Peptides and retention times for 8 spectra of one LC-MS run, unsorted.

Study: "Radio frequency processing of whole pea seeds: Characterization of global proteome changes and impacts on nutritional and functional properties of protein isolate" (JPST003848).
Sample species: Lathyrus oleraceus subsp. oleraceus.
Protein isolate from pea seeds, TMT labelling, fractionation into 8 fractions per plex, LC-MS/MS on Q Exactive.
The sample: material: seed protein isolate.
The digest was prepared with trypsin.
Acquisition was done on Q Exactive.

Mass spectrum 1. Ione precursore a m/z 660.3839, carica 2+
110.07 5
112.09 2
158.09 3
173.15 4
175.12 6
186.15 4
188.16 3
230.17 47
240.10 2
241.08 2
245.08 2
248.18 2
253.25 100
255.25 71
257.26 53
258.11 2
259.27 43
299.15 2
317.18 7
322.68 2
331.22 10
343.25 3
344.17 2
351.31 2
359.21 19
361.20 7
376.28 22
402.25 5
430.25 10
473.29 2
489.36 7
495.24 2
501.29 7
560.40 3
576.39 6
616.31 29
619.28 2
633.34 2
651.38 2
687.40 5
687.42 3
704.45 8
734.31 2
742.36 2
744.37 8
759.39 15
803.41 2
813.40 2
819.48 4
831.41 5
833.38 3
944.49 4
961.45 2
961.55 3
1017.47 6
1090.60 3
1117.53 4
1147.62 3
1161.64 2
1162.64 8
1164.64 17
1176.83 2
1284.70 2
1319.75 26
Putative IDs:
1. (tmt)-EAADQSLK(tmt): 99%
Identified fragments: 230.17 (cleaved tag); 616.31 (b4); 376.28 (y1); 359.21 (b1); 430.25 (b2); 331.22 (a1); 744.37 (b5); 704.45 (y4); 489.36 (y2); 501.29 (b3); 576.39 (y3); 402.25 (a2); 831.41 (b6); 819.48 (y5); 944.49 (b7); 687.42 (y4-NH3); 961.55 (y7); 651.38 (precursor-H2O++); 803.41 (a6); 258.11 (internal AAD); 473.29 (a3); 813.40 (b6-H2O)
Eluted at 32.1 min

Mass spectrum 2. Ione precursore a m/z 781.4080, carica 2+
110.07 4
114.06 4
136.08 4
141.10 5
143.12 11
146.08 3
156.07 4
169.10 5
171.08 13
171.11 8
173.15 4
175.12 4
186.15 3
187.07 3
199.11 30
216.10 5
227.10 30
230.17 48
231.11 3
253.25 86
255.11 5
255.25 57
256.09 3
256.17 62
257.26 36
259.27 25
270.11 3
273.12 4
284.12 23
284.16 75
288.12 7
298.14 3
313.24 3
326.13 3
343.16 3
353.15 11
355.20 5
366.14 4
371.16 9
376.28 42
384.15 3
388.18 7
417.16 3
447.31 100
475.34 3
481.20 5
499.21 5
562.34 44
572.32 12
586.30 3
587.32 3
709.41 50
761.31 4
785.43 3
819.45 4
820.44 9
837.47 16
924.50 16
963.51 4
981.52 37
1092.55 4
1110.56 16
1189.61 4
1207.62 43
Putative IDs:
1. (ac)-AGLAPEGSQFDAK(tmt): 99%
Identified fragments: 447.31 (y2); 284.16 (b3); 256.17 (a3); 709.41 (y4); 230.17 (cleaved tag); 562.34 (y3); 1207.62 (y9); 376.28 (y1); 981.52 (y7); 199.11 (internal PE-CO); 227.10 (internal PE); 284.12 (internal PEG); 924.50 (y6); 1110.56 (y8); 837.47 (y5); 171.08 (b2); 143.12 (internal GL-CO); 820.44 (y5-NH3); 371.16 (internal PEGS); 171.11 (internal GL); 216.10 (internal SQ); 499.21 (internal PEGSQ); 169.10 (internal AP); 141.10 (internal AP-CO); 355.20 (b4); 255.11 (internal GSQ-H2O); 963.51 (y7-H2O); 1189.61 (y9-H2O); 114.06 (b1); 273.12 (internal GSQ); 819.45 (y5-H2O); 1092.55 (y8-H2O); 187.07 (internal EG); 298.14 (internal APE)
Eluted at 57.4 min

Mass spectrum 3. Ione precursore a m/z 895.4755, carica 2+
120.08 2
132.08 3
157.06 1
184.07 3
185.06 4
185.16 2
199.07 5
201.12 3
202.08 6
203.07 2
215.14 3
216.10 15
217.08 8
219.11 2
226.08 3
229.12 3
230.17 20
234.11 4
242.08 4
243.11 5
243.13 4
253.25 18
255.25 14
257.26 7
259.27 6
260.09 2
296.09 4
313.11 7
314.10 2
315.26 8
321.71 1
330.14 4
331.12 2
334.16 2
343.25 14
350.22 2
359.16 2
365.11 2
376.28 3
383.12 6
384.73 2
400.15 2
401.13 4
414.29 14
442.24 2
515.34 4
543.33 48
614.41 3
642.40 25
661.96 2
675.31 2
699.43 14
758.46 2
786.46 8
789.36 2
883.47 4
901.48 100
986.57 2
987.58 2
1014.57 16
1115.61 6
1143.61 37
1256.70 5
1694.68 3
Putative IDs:
1. (tmt)-IAEVGSDIELVSNQS: 99%
Identified fragments: 901.48 (b7); 543.33 (b3); 1143.61 (b9); 642.40 (b4); 230.17 (cleaved tag); 1014.57 (b8); 216.10 (y2-H2O); 699.43 (b5); 343.25 (b1); 414.29 (b2); 315.26 (a1); 217.08 (y2-NH3); 786.46 (b6); 202.08 (internal SN); 1115.61 (a9); 243.11 (internal NQ); 1256.70 (b10); 515.34 (a3); 234.11 (y2); 330.14 (y3-H2O); 243.13 (internal IE); 185.06 (internal SD-H2O); 242.08 (internal GSD-H2O); 883.47 (b7-H2O); 614.41 (a4); 215.14 (internal IE-CO); 229.12 (internal EV); 201.12 (internal EV-CO); 184.07 (internal SN-H2O); 359.16 (internal VGSD); 260.09 (internal GSD); 331.12 (y3-NH3); 203.07 (internal SD); 758.46 (a6)
Eluted at 71.3 min

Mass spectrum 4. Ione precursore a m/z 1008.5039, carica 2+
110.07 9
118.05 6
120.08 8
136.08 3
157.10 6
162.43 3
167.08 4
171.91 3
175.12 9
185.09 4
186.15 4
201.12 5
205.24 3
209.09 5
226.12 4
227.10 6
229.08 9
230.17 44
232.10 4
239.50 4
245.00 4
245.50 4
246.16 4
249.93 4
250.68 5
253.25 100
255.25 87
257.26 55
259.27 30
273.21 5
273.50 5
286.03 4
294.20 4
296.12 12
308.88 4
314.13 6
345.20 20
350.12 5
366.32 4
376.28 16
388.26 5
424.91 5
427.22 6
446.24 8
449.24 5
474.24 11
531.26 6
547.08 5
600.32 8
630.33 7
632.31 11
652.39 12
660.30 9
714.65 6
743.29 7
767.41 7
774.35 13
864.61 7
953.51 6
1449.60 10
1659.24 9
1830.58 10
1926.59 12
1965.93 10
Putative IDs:
1. (tmt)-DEGENSFLQDFEK(tmt): 99%
Identified fragments: 230.17 (cleaved tag); 345.20 (b1); 376.28 (y1); 774.35 (b5); 652.39 (y3); 632.31 (a4); 474.24 (b2); 660.30 (b4); 446.24 (a2); 120.08 (imm F); 767.41 (y4); 531.26 (b3)
Eluted at 64.7 min

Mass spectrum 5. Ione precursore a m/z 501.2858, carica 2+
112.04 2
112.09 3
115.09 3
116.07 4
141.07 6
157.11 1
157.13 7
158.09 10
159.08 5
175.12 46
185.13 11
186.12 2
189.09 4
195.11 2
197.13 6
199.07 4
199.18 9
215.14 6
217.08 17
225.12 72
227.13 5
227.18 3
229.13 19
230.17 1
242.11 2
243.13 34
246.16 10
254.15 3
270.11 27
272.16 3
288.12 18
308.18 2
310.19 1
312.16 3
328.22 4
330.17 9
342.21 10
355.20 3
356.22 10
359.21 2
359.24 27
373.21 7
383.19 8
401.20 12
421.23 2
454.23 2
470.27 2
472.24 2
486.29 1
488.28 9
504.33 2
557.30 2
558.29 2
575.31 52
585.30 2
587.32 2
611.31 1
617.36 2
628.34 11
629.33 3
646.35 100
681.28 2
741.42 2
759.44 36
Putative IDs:
1. (ac)-SLLASEIAR: 99%
Identified fragments: 646.35 (y6); 225.12 (b2-H2O); 575.31 (y5); 175.12 (y1); 759.44 (y7); 243.13 (b2); 270.11 (internal ASE-H2O); 359.24 (y3); 229.13 (y2-NH3); 288.12 (internal ASE); 217.08 (internal SE); 401.20 (internal LASE); 185.13 (internal LA); 628.34 (y6-H2O); 342.21 (y3-NH3); 158.09 (y1-NH3); 356.22 (b3); 246.16 (y2); 488.28 (y4); 199.18 (internal LL-CO); 330.17 (internal SEI); 157.13 (internal LA-CO); 141.07 (internal AS-H2O); 215.14 (a2); 159.08 (internal AS); 189.09 (internal SE-CO); 328.22 (a3); 199.07 (internal SE-H2O); 312.16 (internal SEI-H2O); 227.18 (internal LL); 112.09 (imm R-NH3); 254.15 (internal LAS-H2O); 629.33 (y6-NH3); 272.16 (internal LAS); 470.27 (y4-H2O); 741.42 (y7-H2O); 558.29 (y5-NH3); 557.30 (y5-H2O); 157.11 (y1-H2O)
Eluted at 62.1 min

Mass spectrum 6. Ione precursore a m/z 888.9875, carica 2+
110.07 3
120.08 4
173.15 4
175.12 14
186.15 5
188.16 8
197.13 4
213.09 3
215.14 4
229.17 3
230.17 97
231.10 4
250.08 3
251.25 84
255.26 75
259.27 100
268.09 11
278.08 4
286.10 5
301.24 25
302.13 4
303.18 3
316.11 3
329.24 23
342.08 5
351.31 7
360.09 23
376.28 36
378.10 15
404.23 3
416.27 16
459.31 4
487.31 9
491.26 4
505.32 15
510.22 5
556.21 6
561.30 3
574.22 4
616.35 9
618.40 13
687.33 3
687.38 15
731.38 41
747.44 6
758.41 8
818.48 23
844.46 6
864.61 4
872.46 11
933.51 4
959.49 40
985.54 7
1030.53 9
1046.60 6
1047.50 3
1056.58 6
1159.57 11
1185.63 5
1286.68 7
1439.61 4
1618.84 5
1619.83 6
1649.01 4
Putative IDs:
1. (tmt)-VSAEDLDAELEK(tmt): 99%
Identified fragments: 230.17 (cleaved tag); 731.38 (b5); 959.49 (b7); 376.28 (y1); 301.24 (a1); 818.48 (y5); 329.24 (b1); 416.27 (b2); 505.32 (y2); 618.40 (y3); 1159.57 (b9); 616.35 (b4); 1030.53 (b8); 487.31 (b3); 747.44 (y4); 1046.60 (y7); 844.46 (b6); 459.31 (a3); 933.51 (y6); 316.11 (internal AED)
Eluted at 58.6 min

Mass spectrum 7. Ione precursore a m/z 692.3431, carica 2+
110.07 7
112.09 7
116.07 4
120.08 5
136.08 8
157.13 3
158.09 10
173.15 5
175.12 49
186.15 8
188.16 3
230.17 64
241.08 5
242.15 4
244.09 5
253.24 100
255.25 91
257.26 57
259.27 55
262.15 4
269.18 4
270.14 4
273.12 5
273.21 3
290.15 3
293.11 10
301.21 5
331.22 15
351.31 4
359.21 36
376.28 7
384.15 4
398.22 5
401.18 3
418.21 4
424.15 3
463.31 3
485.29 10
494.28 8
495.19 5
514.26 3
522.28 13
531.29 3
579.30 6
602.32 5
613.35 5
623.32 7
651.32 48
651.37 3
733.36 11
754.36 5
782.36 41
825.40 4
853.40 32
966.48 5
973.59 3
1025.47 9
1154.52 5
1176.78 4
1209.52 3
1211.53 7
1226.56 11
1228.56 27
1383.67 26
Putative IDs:
1. (tmt)-EYEMALQDR: 99%
Identified fragments: 230.17 (cleaved tag); 175.12 (y1); 651.32 (b3); 782.36 (b4); 359.21 (b1); 853.40 (b5); 1383.67 (precursor); 331.22 (a1); 522.28 (b2); 733.36 (y6); 158.09 (y1-NH3); 1025.47 (y8); 136.08 (imm Y); 494.28 (a2); 623.32 (a3); 112.09 (imm R-NH3); 273.12 (y2-NH3); 495.19 (internal YEMA); 966.48 (b6); 602.32 (y5); 754.36 (a4); 825.40 (a5); 418.21 (y3); 514.26 (y4-NH3); 290.15 (y2); 424.15 (internal YEM); 401.18 (y3-NH3); 531.29 (y4)
Eluted at 41.3 min

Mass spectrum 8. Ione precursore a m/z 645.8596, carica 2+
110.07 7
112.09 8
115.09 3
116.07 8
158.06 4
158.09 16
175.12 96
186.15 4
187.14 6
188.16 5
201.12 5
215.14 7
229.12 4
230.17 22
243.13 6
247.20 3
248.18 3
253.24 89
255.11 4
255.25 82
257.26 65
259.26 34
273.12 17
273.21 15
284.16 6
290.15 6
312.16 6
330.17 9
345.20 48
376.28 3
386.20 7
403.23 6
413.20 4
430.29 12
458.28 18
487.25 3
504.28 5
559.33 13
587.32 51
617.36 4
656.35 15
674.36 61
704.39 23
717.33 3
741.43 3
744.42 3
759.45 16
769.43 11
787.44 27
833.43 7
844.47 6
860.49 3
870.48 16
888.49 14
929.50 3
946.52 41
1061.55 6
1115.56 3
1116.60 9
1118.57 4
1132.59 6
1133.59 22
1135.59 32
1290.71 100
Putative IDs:
1. (tmt)-DLESLTLDR: 99%
Identified fragments: 1290.71 (precursor); 175.12 (y1); 674.36 (b4); 587.32 (b3); 345.20 (b1); 946.52 (y8); 787.44 (b5); 704.39 (y6); 230.17 (cleaved tag); 458.28 (b2); 273.12 (y2-NH3); 158.09 (y1-NH3); 759.45 (a5); 870.48 (b6-H2O); 656.35 (b4-H2O); 888.49 (b6); 559.33 (a3); 430.29 (a2); 769.43 (b5-H2O); 1116.60 (b8); 330.17 (internal LES); 112.09 (imm R-NH3); 215.14 (internal LT); 833.43 (y7); 386.20 (y3-NH3); 243.13 (internal LE); 403.23 (y3); 187.14 (internal LT-CO); 290.15 (y2); 312.16 (internal LES-H2O); 201.12 (internal SL); 504.28 (y4); 229.12 (internal LD); 617.36 (y5); 860.49 (a6); 929.50 (y8-NH3); 487.25 (y4-NH3)
Eluted at 53.3 min